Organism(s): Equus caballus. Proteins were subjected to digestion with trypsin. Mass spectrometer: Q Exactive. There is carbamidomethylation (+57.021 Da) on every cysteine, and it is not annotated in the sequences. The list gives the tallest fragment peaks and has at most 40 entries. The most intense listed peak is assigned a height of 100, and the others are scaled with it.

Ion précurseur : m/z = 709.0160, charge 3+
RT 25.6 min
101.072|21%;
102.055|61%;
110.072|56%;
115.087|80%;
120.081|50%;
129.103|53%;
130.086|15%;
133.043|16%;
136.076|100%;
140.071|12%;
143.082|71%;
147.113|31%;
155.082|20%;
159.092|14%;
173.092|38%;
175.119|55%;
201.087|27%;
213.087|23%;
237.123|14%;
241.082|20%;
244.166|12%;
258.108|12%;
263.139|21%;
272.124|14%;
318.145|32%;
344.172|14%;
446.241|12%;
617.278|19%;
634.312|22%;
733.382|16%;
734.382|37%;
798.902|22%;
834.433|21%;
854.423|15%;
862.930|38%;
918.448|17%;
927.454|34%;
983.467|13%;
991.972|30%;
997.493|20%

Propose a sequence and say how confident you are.
1) AAEEQESRVQYTVCIWR | 90%

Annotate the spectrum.
Imm-Q: 101.072
Imm-E: 102.055
a2: 115.087
Imm-C(cam): 133.043
Imm-Y: 136.076
b2: 143.082
Imm-W: 159.092
internal AE-CO: 173.092
y1: 175.119
internal AE: 201.087
internal EQ: 258.108
b3: 272.124
y2-NH3: 344.172
y4: 634.312
y5: 733.382
y11 2+: 734.382
y12 2+: 798.902
y6: 834.433
y13-NH3 2+: 854.423
y13 2+: 862.930
y14-H2O 2+: 918.448
y14 2+: 927.454
y15-NH3 2+: 983.467
y15 2+: 991.972
y7: 997.493